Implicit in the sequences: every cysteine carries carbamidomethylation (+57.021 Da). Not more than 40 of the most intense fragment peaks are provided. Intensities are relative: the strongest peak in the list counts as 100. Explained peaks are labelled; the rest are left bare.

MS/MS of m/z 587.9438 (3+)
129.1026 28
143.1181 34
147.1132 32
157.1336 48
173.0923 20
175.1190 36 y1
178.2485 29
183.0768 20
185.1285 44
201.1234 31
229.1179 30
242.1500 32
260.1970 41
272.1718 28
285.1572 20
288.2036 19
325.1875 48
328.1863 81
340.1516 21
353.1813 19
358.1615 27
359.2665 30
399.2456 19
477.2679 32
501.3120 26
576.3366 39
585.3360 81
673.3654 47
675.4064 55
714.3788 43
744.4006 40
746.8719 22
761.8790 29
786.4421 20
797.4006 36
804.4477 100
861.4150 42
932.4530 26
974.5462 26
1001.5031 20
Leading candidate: APCINHGINMTYSQR
Estimated probability: 45%
Next best: ADGTDWAALTQGSQGQR, 10%
Precursor neutral mass: 1760.810 Da

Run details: The sample derives from Moorella thermoacetica ATCC 39073. Conditions of this sample: strain: ATCC 39073. The digest was prepared with trypsin. Which instrument and fragmentation? Orbitrap Fusion Lumos and HCD.